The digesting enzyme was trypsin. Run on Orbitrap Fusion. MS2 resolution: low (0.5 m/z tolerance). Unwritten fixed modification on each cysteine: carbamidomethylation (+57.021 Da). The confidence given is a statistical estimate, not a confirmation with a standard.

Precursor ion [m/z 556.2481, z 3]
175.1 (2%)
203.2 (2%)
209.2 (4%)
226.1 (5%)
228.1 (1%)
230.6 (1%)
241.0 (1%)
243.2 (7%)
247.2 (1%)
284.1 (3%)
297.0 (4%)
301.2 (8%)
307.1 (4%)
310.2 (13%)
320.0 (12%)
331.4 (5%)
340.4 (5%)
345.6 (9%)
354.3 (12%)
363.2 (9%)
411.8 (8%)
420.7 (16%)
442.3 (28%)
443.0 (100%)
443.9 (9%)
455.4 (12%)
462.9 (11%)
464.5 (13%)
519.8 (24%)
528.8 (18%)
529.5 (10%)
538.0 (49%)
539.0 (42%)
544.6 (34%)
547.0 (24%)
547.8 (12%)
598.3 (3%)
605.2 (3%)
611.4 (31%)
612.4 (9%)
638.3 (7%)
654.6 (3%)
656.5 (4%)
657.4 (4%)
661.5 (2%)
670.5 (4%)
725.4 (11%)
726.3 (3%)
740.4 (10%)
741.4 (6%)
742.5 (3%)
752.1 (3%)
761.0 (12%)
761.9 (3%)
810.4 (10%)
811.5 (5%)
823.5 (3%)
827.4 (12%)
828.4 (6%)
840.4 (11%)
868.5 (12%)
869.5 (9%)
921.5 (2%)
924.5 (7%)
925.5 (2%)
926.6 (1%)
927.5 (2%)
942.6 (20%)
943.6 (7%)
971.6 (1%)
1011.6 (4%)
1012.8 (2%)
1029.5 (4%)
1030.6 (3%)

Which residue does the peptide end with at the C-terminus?
K, lysine.

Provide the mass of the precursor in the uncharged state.
1665.722 Da [(m/z − 1.00728) × 3].

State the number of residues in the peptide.
The peptide has 14 residues.

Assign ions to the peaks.
310.2 (y2), 320.0 (b5^2+), 363.2 (b6^2+), 411.8 (b7-H2O^2+), 420.7 (b7^2+), 455.4 (b8-H2O^2+), 462.9 (y8-H2O^2+), 464.5 (b8^2+), 519.8 (b9-H2O^2+), 528.8 (b9^2+), 611.4 (y5), 612.4 (y5 iso1), 638.3 (b5), 725.4 (b6), 726.3 (b6 iso1), 740.4 (y6), 741.4 (y6 iso1), 761.0 (b13^2+ or y13-H2O^2+), 810.4 (y7-NH3), 811.5 (y7-NH3 iso1), 827.4 (y7), 828.4 (y7 iso1), 840.4 (b7), 924.5 (y8-H2O), 925.5 (y8-H2O iso1), 942.6 (y8), 943.6 (y8 iso1), 1011.6 (y9-H2O), 1029.5 (y9), 1030.6 (y9 iso1)

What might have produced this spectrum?
KM[Oxidation]M[Oxidation]NTSDSESTLYK
Probability: 0.99